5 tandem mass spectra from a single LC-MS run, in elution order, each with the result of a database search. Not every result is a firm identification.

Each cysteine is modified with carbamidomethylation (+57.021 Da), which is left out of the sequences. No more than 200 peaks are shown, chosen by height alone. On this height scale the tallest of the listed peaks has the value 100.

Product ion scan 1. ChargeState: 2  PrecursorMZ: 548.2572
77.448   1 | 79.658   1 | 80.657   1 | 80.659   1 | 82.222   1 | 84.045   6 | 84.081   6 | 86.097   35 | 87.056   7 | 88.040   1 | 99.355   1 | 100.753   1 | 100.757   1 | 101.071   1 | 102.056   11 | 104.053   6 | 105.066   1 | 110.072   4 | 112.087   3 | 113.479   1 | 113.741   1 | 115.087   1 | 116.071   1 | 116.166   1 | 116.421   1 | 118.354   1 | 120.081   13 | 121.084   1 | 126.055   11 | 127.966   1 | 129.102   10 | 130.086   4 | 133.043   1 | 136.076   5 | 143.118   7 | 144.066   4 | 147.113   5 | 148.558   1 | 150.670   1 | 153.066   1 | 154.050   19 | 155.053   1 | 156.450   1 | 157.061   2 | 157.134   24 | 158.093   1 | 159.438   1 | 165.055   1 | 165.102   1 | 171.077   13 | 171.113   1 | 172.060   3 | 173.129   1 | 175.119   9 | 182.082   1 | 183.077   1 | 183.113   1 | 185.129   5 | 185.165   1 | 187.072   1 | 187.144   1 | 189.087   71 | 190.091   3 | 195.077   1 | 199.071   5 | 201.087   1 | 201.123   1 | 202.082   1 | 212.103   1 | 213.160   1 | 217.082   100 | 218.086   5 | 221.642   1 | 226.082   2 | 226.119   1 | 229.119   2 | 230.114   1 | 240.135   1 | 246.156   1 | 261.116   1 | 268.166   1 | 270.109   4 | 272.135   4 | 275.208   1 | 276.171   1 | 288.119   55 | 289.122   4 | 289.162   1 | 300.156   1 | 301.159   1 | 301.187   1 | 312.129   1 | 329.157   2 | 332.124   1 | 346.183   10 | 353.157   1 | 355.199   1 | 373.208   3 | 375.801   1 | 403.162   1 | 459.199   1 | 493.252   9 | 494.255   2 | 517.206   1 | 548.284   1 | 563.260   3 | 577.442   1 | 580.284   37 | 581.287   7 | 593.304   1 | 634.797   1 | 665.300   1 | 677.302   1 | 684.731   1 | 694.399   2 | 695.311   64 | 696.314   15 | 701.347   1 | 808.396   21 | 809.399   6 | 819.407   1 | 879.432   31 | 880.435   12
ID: none found

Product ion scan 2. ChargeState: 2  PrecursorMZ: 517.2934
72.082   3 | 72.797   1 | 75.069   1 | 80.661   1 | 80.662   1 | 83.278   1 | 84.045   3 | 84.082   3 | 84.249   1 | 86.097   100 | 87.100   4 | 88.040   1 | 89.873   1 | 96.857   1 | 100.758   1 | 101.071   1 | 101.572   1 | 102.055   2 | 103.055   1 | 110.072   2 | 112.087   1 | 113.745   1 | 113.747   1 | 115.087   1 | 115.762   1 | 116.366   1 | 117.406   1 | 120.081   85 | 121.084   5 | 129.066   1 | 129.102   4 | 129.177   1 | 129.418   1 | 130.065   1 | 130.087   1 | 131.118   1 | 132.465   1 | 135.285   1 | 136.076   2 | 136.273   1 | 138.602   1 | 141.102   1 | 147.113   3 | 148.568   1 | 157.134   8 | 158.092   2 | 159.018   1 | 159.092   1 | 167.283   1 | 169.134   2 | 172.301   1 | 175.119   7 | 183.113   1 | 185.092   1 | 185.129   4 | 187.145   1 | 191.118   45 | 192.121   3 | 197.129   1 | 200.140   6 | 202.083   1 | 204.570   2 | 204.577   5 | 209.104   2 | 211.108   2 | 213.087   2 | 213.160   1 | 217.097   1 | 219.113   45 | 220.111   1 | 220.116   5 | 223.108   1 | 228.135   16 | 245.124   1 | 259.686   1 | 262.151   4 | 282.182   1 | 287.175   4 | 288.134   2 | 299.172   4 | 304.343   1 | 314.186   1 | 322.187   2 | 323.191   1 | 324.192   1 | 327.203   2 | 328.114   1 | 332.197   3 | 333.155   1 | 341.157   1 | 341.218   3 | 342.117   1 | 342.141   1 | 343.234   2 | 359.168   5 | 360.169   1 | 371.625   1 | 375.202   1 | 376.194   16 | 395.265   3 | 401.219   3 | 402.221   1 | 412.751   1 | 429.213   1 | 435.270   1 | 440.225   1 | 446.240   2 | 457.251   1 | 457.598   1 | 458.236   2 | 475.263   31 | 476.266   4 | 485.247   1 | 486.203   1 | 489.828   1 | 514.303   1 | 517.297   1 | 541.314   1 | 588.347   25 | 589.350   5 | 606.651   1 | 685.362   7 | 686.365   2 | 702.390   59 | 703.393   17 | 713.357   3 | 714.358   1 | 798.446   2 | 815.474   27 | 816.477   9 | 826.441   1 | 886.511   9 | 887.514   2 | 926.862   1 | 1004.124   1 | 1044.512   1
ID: FALNASGVVR
Posterior probability: 85%
PTMs: none
Explained intensity: 76%
Annotation: 175.119 y1, 588.347 y6, 702.390 y7, 815.474 y8, 886.511 y9, 219.113 b2, 332.197 b3, 446.240 b4, 158.092 y1-NH3, 685.362 y7-NH3, 798.446 y8-NH3, 314.186 b3-H2O, 429.213 b4-NH3, 191.118 a2, 517.297 prec(2+), 157.134 internal AL-CO, 185.129 internal AL, 200.140 internal LN-CO, 228.135 internal LN, 299.172 internal ALN, 72.082 immonium V, 86.097 immonium L/I, 112.087 immonium R-NH3, 120.081 immonium F, 87.100 immonium L/I iso1, 121.084 immonium F iso1, 192.121 a2 iso1, 220.116 b2 iso1, 589.350 y6 iso1, 686.365 y7-NH3 iso1, 703.393 y7 iso1, 816.477 y8 iso1, 887.514 y9 iso1

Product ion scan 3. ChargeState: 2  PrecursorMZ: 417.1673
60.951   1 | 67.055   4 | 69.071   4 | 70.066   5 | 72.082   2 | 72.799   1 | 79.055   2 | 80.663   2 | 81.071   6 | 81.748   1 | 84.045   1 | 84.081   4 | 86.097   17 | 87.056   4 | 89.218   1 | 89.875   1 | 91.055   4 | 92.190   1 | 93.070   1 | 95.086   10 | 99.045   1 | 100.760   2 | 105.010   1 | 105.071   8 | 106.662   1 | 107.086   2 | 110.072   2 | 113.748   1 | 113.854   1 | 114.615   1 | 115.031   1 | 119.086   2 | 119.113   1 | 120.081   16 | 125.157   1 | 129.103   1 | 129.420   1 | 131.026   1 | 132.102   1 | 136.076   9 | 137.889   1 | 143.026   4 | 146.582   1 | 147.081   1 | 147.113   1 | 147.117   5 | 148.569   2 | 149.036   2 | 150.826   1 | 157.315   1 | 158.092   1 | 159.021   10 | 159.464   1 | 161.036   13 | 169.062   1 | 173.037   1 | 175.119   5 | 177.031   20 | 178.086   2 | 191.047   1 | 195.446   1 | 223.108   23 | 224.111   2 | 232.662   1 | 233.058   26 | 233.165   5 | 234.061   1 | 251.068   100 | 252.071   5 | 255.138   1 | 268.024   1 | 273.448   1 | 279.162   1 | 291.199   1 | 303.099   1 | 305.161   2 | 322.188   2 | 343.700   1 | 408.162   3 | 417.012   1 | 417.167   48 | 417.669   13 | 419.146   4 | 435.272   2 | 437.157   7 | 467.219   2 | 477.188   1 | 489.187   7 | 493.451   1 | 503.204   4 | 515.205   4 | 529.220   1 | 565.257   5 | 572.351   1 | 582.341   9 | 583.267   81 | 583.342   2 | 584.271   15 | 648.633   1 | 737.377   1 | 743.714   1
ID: unassigned

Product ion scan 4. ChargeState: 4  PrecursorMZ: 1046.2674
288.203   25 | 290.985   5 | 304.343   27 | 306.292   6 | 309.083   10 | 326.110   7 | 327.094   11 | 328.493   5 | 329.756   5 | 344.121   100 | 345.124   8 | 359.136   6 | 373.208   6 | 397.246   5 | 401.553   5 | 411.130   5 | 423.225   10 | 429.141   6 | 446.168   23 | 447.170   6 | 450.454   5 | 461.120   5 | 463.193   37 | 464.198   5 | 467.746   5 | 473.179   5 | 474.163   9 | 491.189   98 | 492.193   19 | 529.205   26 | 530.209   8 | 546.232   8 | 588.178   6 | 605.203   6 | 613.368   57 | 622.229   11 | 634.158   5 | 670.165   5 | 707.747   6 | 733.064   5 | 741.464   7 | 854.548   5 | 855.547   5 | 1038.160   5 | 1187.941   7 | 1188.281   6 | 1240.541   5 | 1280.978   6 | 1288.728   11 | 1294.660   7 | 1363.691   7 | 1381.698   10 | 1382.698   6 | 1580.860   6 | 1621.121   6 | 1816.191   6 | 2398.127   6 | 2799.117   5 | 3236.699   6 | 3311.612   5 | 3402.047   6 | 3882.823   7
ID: DNNFMPPLDSDRGETLLSPLVMCGPHGTEFLKPVELR
Posterior probability: 60%
Annotation: 288.203 y2, 613.368 y5, 741.464 y6, 854.548 y7, 1288.728 y11, 344.121 b3, 491.189 b4, 622.229 b5, 326.110 b3-H2O, 327.094 b3-NH3, 473.179 b4-H2O, 474.163 b4-NH3, 605.203 b5-NH3, 463.193 a4, 397.246 internal SPLV, 423.225 internal PPLD, 345.124 b3 iso1, 464.198 a4 iso1, 492.193 b4 iso1, 855.547 y7 iso1

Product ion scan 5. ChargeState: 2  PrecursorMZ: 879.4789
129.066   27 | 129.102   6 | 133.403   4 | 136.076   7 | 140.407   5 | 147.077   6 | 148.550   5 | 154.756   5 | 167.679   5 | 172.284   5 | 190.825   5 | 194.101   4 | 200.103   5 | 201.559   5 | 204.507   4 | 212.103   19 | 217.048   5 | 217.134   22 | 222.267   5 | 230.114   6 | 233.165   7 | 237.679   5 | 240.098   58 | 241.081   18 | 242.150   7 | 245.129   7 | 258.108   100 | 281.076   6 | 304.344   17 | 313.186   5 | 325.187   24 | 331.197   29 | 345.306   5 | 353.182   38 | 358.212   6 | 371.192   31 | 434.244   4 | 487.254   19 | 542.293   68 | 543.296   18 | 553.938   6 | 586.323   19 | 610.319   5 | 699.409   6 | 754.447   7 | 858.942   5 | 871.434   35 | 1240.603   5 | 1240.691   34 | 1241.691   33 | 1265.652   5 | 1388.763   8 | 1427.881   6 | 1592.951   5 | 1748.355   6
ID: not identified

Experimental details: The digesting enzyme was trypsin. Instrument of acquisition: Q Exactive.